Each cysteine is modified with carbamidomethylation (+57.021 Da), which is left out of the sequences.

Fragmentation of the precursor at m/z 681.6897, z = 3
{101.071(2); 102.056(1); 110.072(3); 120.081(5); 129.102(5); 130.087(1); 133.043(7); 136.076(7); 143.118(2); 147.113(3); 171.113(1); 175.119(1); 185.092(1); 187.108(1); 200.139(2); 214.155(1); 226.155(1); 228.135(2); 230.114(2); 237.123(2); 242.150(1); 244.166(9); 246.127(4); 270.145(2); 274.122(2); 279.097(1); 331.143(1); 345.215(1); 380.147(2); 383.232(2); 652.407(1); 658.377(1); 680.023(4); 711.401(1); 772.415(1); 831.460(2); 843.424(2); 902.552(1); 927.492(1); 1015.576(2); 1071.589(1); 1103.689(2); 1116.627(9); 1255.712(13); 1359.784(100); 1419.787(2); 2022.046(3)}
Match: NIHAAAHQVSELPFPFEK(+8), 45%
Annotation: {"imm. Q": 101.071, "imm. E": 102.056, "imm. H": 110.072, "imm. F": 120.081, "a2": 200.139, "b2": 228.135, "y6": 772.415, "b8": 843.424}

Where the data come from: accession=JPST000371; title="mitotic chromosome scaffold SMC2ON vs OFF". The origin of the sample is Gallus gallus. Mitotic chromosome scaffolds isolated from SILAC-labelled cells with SMC2 on or off, mixed, digested and analysed by LC-MS/MS with HCD on an LTQ Orbitrap Velos. Sample conditions: material: mitotic chromosome scaffold; silac mix: SMC2 on versus SMC2 off. enzyme=trypsin. Which instrument? LTQ Orbitrap Velos.